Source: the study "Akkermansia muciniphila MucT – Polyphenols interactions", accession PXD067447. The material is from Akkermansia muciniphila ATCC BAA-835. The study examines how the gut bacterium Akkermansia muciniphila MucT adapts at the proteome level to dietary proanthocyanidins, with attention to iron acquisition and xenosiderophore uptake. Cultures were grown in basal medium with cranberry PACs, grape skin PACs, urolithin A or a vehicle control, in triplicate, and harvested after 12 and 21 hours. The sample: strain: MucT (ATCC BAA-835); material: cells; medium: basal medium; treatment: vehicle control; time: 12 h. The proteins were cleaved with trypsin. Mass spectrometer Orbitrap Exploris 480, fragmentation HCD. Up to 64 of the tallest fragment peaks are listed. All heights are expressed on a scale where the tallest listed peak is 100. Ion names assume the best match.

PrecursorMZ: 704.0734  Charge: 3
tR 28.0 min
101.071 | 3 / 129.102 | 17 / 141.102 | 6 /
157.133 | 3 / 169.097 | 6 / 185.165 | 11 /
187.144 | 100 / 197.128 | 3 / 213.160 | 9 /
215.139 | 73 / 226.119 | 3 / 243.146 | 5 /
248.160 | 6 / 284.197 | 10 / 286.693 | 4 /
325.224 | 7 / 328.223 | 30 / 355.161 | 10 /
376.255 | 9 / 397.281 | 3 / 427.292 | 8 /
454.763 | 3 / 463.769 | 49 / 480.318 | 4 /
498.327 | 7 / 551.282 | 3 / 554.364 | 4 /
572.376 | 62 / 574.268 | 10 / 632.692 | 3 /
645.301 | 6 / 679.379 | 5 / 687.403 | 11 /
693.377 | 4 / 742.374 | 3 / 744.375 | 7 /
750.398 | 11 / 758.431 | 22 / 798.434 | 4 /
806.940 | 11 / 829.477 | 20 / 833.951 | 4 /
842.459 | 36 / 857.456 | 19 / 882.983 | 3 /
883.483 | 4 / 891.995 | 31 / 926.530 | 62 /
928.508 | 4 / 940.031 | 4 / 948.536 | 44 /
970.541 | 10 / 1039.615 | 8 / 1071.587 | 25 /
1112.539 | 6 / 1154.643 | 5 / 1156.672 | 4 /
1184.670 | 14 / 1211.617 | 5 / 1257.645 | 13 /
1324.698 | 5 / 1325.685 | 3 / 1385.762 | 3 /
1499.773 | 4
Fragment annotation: y2 +TK 248.160, y3 +K 376.255, y5 +PV 572.376, y5++ 286.693, y6 +D 687.403, y8 +AA 829.477, y9 +P 926.530, y9++ 463.769, y10 +L 1039.615, y11 +D 1154.643, y12 +C 1257.645, y13++ +K 693.377, y14++ +N 750.398, y15++ +I 806.940, y16++ +A 842.459, y17++ +V 891.995, y18++ +I 948.536, y18+++ 632.692, b2 +TI 215.139, b3 +I 328.223, b4 +V 427.292, b5 +A 498.327, b10 1071.587, b11 +L 1184.670, y1-H2O 129.102, y5-H2O 554.364, y9-H2O++ 454.763, y15-NH3++ 798.434, y16-NH3++ 833.951, y17-H2O++ 882.983, y17-NH3++ 883.483, b2-H2O 197.128, b5-H2O 480.318, a2 187.144, a11 1156.672, internal PA-CO 141.102, internal PA 169.097, internal IV-CO 185.165, internal IV 213.160, internal NK 243.146, internal IVA 284.197, internal PVK 325.224, internal PAAD 355.161, internal IIVA 397.281, internal PAADPV 551.282
Ranking:
- TIIVAINKCDLPAADPVKTK: 0.99
PTMs: none
Elemental formula: C94H164N24O28S
Precursor mass error: +5.5 ppm
Matched intensity: 86%
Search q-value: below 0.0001
Taxon: Akkermansia muciniphila
Measured neutral mass: 2109.198 Da